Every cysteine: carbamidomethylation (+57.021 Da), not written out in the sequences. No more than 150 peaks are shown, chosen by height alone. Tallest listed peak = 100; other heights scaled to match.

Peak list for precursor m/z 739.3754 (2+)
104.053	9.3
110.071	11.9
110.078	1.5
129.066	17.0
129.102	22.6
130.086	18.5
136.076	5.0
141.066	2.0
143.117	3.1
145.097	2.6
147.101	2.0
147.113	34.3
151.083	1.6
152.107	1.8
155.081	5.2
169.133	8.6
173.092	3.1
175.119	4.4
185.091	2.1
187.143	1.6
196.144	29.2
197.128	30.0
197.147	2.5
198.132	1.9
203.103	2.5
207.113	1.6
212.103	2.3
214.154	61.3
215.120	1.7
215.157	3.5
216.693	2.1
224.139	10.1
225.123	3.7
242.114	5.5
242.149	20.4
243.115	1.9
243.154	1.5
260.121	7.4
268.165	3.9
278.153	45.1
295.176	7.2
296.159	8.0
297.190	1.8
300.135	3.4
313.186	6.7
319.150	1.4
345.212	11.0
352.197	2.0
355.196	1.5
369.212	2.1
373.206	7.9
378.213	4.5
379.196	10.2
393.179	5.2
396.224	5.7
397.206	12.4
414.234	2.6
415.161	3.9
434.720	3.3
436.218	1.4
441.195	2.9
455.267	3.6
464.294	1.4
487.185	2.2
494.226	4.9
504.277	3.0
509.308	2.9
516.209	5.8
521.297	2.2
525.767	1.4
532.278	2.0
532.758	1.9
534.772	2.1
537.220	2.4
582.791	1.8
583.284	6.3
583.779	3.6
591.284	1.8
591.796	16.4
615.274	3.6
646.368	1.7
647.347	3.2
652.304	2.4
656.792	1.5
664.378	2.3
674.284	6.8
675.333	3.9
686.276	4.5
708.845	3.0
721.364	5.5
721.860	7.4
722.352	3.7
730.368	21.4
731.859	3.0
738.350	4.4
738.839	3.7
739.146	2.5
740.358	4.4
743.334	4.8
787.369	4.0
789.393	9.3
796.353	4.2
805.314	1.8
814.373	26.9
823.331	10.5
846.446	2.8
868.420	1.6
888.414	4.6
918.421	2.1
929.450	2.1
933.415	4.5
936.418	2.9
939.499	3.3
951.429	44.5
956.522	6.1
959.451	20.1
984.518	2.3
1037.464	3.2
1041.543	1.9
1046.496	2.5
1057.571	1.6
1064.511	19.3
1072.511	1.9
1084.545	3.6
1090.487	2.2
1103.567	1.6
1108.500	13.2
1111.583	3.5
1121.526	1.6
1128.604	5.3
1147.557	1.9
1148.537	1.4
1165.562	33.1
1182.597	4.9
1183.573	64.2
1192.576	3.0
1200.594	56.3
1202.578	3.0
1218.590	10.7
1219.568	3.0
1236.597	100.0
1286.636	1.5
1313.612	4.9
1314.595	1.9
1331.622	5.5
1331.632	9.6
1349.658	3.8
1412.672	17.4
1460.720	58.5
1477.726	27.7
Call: QIATLHAQVTDMK and a sodium ion in place of a proton (+21.982 Da), position not fixed by the fragments
Estimated confidence: 90%
Competing matches: none
Protein: Myosin-9 (Myh9, Q62812) | Protein's organism: Rattus norvegicus
Annotation: 147.113 [y1] | 278.153 [y2] | 415.161 [y3] | 516.209 [y4] | 615.274 [y5] | 743.334 [y6] | 814.373 [y7] | 951.429 [y8] | 1064.511 [y9] | 532.758 [y9++] | 1165.562 [y10] | 583.284 [y10++] | 1236.597 [y11] | 242.149 [b2] | 313.186 [b3] | 414.234 [b4] | 664.378 [b6] | 1200.594 [b11] | 1331.632 [b12] | 129.102 [y1-H2O] | 130.086 [y1-NH3] | 796.353 [y7-H2O] | 933.415 [y8-H2O] | 1046.496 [y9-H2O] | 1147.557 [y10-H2O] | 1148.537 [y10-NH3] | 1218.590 [y11-H2O] | 1219.568 [y11-NH3] | 224.139 [b2-H2O] | 225.123 [b2-NH3] | 295.176 [b3-H2O] | 296.159 [b3-NH3] | 396.224 [b4-H2O] | 397.206 [b4-NH3] | 509.308 [b5-H2O] | 646.368 [b6-H2O] | 647.347 [b6-NH3] | 846.446 [b8-NH3] | 1183.573 [b11-NH3] | 591.796 [b11-H2O++] | 1313.612 [b12-H2O] | 214.154 [a2] | 730.368 [precursor-H2O++] | 145.097 [internal-AT-CO] | 155.081 [internal-AT-H2O] | 173.092 [internal-AT] | 352.197 [internal-TLH] | 104.053 [imm M] | 110.071 [imm H] | 215.157 [a2 13C] | 243.154 [b2 13C]

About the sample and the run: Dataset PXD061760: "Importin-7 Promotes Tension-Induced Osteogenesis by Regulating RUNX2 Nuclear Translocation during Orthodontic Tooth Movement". Organism of origin: Rattus norvegicus. Conditions of this sample: material: bone marrow mesenchymal stem cells (lysate); pull-down: IgG control; extract: immunoprecipitate. Proteolytic enzyme: trypsin. Mass spectrometer used: Q Exactive. Note that fragments of known charge are reported as if singly charged.